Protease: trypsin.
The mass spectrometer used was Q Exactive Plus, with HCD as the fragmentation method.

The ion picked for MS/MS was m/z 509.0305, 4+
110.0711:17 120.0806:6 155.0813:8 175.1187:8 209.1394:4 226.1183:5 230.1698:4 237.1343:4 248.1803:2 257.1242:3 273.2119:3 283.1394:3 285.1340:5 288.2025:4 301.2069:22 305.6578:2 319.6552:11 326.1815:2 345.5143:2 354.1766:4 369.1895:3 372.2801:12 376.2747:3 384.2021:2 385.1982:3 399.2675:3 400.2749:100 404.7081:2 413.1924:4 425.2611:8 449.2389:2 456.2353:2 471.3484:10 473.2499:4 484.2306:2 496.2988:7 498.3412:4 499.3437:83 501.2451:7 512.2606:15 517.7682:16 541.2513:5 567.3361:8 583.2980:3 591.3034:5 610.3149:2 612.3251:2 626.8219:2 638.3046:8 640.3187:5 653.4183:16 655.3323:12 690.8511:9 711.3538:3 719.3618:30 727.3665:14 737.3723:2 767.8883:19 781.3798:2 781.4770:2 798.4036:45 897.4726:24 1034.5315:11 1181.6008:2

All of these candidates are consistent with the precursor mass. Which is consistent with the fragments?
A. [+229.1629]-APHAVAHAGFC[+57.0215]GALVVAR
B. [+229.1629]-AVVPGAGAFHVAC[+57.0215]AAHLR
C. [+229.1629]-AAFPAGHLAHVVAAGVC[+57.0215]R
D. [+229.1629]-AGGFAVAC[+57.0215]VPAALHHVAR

B
In terms of matched b and y ions, the counts are 2 for A, 25 for B, 3 for C and 2 for D.

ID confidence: very high, 99%
Fragment annotation:
b2 400.27
b3 499.34
y7 798.40
y14^2 719.36
y8 897.47
b1 301.21
y15^2 767.89
imm. H 110.07
b5 653.42
y9^2 517.77
y15^3 512.26
y6 727.37
a2 372.28
y12^2 655.33
y9 1034.53
a3 471.35
y13^2 690.85
int(PG) 155.08
y1 175.12
y3 425.26
y5 567.34
y4 496.30
int(PGAGAF) 501.25
imm. F 120.08
y10^2 591.30
int(FH) 285.13
int(PGA) 226.12
int(PGAGA) 354.18
tag ion 230.17
int(HV-CO) 209.14
int(GAFH) 413.19
y2 288.20
int(HV) 237.13
int(PGAG) 283.14
a1 273.21
int(GAGA) 257.12
y7-NH3 781.38
y10 1181.60
int(FHV) 384.20
y11^2 626.82
b7 781.48
y8^2 449.24
y9^3 345.51